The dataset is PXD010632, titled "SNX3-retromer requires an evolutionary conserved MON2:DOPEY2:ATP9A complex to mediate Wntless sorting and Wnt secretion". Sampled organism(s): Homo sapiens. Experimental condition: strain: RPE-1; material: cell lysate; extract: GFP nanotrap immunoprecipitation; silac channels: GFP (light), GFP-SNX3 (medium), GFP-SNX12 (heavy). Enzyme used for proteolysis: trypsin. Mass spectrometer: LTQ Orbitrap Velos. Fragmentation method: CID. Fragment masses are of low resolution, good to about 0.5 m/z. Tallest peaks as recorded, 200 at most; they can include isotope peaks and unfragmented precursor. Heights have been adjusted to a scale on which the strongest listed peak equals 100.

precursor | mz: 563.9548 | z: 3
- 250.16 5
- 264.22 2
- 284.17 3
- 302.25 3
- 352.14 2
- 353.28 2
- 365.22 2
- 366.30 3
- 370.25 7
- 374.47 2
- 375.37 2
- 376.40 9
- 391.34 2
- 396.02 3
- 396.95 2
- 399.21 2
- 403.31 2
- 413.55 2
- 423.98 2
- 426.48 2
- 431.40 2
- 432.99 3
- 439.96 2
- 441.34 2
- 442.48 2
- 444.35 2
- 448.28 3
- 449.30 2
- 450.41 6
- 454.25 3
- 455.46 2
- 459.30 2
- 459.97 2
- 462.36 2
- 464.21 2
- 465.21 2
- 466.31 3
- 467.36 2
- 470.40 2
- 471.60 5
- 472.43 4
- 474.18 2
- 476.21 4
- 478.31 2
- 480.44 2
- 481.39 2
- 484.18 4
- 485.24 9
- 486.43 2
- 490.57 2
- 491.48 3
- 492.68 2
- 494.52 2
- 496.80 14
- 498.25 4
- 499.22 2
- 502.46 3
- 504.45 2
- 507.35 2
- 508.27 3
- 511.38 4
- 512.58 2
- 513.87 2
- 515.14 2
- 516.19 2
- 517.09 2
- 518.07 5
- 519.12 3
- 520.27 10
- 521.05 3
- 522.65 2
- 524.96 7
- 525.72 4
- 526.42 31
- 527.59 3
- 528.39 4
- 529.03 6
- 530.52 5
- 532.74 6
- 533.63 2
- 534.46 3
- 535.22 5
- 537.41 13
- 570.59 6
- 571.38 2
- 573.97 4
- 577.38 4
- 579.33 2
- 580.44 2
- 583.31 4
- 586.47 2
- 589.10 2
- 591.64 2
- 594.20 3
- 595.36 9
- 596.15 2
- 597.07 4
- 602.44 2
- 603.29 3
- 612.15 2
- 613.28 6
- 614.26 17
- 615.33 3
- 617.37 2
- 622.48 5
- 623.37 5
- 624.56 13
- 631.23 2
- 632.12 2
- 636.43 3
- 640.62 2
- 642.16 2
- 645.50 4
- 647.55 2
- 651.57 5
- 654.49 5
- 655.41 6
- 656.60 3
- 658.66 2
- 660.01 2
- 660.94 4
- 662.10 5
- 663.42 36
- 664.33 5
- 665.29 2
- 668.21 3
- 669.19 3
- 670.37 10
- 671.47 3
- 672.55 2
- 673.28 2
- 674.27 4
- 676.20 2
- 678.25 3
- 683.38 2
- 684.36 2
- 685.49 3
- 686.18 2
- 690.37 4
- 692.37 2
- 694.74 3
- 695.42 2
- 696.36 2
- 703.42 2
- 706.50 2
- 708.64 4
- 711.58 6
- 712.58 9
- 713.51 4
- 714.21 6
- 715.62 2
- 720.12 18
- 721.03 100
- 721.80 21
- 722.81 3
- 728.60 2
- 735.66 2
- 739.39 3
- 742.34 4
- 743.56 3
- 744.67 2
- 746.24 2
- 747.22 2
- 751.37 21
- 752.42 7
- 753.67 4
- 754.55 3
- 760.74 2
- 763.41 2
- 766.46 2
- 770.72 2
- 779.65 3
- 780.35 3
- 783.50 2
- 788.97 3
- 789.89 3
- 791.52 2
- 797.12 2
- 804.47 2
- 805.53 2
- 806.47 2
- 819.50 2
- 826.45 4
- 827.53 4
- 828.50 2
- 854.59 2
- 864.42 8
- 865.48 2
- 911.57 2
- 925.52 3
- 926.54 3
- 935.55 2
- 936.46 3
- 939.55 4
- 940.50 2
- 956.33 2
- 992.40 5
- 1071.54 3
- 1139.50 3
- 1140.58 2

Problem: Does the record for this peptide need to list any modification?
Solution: Yes - a heavy SILAC label on K2 and a heavy SILAC label on R14.

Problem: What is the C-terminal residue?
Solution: Arginine (R)

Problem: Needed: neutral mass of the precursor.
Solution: Result 1688.843 Da; calc: (m/z − 1.00728) × 3.

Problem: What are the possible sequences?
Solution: LK(+8)DWFGALHEDANR(+10)
ID confidence: 99%

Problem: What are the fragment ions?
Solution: b3 365.22 | y3 370.25 | y6^2 376.40 | y4 485.24 | y4+i 486.43 | y9^2 496.80 | y13^3 526.42 | y5 614.26 | y5+i 615.33 | y11^2 663.42 | a5 670.37 | y12^2 721.03 | y6 751.37 | y6+i 752.42 | b7 826.45 | y7 864.42 | y7+i 865.48 | b8 939.55 | b8+i 940.50

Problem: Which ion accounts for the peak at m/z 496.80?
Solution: It is y9^2 at m/z 496.80: the last 9 residues (GALHEDANR), charge 2+.

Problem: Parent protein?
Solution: Testican-1 (SPOCK1, Q08629), residues 210 to 223.